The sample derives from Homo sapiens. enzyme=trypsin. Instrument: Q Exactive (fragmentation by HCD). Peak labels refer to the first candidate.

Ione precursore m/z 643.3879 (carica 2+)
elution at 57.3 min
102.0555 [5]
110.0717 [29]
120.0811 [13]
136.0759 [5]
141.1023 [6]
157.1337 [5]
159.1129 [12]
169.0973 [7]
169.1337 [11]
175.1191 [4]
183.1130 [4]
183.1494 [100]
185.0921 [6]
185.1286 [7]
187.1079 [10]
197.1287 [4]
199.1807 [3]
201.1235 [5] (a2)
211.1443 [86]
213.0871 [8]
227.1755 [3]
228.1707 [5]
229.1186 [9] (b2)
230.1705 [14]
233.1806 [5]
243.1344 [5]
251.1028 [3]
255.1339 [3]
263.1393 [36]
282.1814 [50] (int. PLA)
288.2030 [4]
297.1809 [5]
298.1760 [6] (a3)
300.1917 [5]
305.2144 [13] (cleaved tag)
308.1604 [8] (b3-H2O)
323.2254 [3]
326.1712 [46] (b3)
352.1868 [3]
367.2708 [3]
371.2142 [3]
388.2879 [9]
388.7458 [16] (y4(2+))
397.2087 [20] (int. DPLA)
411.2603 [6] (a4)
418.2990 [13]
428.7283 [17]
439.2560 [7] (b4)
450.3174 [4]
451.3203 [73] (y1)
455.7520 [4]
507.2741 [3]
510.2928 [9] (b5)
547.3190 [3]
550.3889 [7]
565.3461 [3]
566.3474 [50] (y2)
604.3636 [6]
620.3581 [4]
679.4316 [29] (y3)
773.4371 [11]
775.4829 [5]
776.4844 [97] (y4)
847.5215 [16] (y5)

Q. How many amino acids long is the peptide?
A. Length: 9 residues.

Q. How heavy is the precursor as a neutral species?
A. 1284.761 Da = 2 × (m/z − 1.00728).

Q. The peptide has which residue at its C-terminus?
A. It is lysine (K).

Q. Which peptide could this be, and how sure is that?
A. IDPLAPLDK[+304.2071], very high, 99%

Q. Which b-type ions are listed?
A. b2, b3, b4 and b5.

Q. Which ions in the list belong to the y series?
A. y1, y2, y3, y4 and y5.

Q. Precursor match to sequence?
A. Error in ppm: -0.1 (calculated m/z 643.3880).